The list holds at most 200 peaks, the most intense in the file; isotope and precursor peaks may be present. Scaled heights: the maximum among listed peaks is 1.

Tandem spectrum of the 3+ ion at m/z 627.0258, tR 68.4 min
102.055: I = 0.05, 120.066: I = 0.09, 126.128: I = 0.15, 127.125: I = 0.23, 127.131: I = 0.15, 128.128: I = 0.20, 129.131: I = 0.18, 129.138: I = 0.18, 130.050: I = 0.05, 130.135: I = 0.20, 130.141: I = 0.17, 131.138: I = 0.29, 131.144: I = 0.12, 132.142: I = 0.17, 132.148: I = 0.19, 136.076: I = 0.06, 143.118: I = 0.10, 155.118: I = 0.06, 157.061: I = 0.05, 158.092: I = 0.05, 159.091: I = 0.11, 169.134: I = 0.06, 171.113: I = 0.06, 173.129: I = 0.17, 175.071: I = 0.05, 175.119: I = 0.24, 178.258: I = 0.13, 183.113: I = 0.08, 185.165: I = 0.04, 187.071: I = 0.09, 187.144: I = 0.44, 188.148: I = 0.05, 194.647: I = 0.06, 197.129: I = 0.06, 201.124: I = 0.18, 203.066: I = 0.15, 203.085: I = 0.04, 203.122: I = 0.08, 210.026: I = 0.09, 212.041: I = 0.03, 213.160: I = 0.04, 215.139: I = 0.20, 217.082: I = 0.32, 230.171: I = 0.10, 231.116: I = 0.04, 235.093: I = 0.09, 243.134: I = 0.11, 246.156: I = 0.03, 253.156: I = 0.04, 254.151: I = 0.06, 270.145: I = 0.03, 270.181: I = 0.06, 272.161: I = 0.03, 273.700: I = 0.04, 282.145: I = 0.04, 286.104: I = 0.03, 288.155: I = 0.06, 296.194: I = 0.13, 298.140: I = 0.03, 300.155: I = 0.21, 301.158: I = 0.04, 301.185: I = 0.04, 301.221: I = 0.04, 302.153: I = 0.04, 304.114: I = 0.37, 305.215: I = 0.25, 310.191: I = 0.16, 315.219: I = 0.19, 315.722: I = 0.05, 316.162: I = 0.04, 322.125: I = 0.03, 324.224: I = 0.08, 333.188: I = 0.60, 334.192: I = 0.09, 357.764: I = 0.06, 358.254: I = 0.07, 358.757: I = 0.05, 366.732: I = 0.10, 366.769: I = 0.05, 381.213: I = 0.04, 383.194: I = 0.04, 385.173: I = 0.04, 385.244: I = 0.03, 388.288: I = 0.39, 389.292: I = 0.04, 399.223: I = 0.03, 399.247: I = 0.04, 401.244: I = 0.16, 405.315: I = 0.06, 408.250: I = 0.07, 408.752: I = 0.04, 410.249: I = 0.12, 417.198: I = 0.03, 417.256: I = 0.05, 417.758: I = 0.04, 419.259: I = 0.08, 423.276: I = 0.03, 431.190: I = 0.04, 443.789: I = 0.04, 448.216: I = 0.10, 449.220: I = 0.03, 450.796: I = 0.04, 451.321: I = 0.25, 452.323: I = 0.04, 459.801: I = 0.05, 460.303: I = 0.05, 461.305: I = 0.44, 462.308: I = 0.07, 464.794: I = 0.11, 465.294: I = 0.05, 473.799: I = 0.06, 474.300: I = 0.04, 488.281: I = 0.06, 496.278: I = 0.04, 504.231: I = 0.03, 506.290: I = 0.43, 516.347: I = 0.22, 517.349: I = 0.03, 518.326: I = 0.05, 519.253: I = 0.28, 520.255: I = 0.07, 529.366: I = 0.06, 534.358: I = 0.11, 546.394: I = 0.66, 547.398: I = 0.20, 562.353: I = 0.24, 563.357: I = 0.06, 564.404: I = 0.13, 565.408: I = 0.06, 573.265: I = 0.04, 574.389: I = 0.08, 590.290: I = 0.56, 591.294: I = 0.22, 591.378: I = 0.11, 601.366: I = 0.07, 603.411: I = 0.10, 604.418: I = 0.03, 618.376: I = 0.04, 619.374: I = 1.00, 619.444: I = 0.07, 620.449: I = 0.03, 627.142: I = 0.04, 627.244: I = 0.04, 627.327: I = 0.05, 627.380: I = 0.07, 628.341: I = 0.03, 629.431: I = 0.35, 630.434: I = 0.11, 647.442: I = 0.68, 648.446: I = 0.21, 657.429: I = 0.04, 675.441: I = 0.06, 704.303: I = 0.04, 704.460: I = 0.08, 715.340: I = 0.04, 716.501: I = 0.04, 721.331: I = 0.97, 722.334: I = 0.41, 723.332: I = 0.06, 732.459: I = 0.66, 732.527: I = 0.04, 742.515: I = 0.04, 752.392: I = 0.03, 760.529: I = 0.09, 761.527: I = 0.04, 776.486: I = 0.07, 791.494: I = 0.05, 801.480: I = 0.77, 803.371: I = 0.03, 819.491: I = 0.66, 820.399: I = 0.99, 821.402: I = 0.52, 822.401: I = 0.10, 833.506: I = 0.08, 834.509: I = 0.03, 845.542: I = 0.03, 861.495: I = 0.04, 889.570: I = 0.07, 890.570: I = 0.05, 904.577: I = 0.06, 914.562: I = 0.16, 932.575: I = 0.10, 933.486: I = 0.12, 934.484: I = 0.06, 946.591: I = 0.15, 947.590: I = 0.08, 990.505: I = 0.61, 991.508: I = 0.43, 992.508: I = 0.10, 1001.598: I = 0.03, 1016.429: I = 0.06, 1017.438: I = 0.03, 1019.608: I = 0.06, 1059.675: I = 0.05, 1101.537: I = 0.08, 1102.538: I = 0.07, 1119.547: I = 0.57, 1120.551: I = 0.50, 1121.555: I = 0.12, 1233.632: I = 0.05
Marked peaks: y1 +R (175.119), y2 +A (246.156), y3 +S (333.188), y4 +D (448.216), y5 +A (519.253), y6 +A (590.290), y7 +M (721.331), y8 +V (820.399), y9 +I (933.486), y10 +G (990.505), y11 +E (1119.547), b2 +LK[TMTpro] (546.394), b2^2 (273.700), b3 +T (647.442), b3^2 (324.224), b4 +I (760.529), b5 +E (889.570), b6 +G (946.591), b6^2 (473.799), b7 +I (1059.675), y1-NH3 (158.092), y3-NH3 (316.162), y4-NH3 (431.190), y6-NH3 (573.265), y7-NH3 (704.303), y8-NH3 (803.371), y11-H2O (1101.537), b2-NH3 (529.366), b3-H2O (629.431), b3-H2O^2 (315.219), b4-H2O (742.515), b6-H2O^2 (464.794), a3 (619.444), a4 (732.527), internal GIV (270.181), internal IEG-H2O (282.145), internal IEG (300.155), internal VMA (302.153), internal EGIV (399.223), internal K[TMTpro]TIE (776.486), imm E (102.055), intact tag (305.215), reporter ion (126.128), reporter ion (127.125), reporter ion (127.131), reporter ion (128.128), reporter ion (129.131), reporter ion (129.138), reporter ion (130.135), reporter ion (130.141), reporter ion (131.138), reporter ion (131.144), reporter ion (132.142), reporter ion (132.148), internal IEG iso1 (301.158), b3-H2O^2 iso1 (315.722), y3 iso1 (334.192), y4 iso1 (449.220), b6-H2O^2 iso1 (465.294), b6^2 iso1 (474.300), y5 iso1 (520.255), b2 iso1 (547.398), y6 iso1 (591.294), a3 iso1 (620.449), b3-H2O iso1 (630.434), b3 iso1 (648.446), y7 iso1 (722.334), y7 iso2 (723.332), b4 iso1 (761.527), y8 iso1 (821.402), y8 iso2 (822.401), b5 iso1 (890.570), y9 iso1 (934.484), b6 iso1 (947.590), y10 iso1 (991.508), y10 iso2 (992.508), y11-H2O iso1 (1102.538), y11 iso1 (1120.551), y11 iso2 (1121.555)
Putative peptide: LK[TMTpro]TIEGIVMAADSAR
Match probability: 99%
Mods: a TMTpro tag on K2
Chemical formula: C75[13C]7H144N20[15N]2O25S
Theoretical neutral mass: 1878.0569 Da
Error: -0.7 ppm
Explained intensity: 53%
Bonds covered: 13 of 14
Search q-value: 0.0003
Neutral mass: 1878.056 Da

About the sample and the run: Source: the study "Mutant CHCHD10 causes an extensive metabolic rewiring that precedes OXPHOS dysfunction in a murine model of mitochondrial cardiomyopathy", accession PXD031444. The sample was prepared from Mus musculus. Sample conditions: material: heart. Digest: trypsin. Instrument = Orbitrap Fusion Lumos; fragmentation = HCD.